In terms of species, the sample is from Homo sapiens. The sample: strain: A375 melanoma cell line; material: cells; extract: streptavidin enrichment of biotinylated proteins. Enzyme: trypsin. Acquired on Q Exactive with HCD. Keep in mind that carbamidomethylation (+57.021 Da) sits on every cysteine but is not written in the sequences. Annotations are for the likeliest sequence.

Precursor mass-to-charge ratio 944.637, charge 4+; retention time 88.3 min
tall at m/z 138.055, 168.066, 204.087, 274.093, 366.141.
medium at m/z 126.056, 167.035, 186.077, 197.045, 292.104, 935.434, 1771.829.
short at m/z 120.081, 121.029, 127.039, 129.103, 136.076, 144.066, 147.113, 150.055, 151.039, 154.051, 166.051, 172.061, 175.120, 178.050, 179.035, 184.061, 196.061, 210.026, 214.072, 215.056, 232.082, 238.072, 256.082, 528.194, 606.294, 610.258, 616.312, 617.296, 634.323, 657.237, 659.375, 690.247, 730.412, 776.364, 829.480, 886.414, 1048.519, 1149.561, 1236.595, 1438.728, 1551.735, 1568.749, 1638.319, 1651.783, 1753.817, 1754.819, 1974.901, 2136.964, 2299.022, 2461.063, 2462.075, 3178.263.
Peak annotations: 120.081: imm. F | 129.103: y1-H2O | 138.055: HexNAc fragment oxonium | 144.066: HexNAc fragment oxonium | 147.113: y1 | 168.066: HexNAc-2H2O oxonium | 186.077: HexNAc-H2O oxonium | 204.087: HexNAc oxonium | 274.093: NeuAc-H2O oxonium | 292.104: NeuAc oxonium | 366.141: HexHexNAc oxonium | 528.194: Hex2HexNAc oxonium | 606.294: y5 | 616.312: b6-H2O | 617.296: b6-NH3 | 634.323: b6 | 657.237: HexHexNAcNeuAc oxonium | 886.414: Y1^2 | 935.434: y8 | 1048.519: y9 | 1149.561: y10 | 1236.595: y11 | 1568.749: Y0 | 1771.829: Y1 | 1974.901: Y2 | 2136.964: Y3 | 2299.022: Y4 | 2461.063: Y5 | 2462.075: Y5+i
ID: AFN[+2204.7724]STLPTMAQMEK via the M+2 peak
Assignment confidence: probable, 90%
Modifications: an N-glycan of composition HexNAc4Hex5NeuAc2 on N3
Chemical formula: C151H245N23O83S2
Monoisotopic mass: 3772.5099 Da
Matched intensity: 81%
Backbone bonds with an ion: 6 of 13
Measured neutral mass: 3774.519 Da (M+2 peak)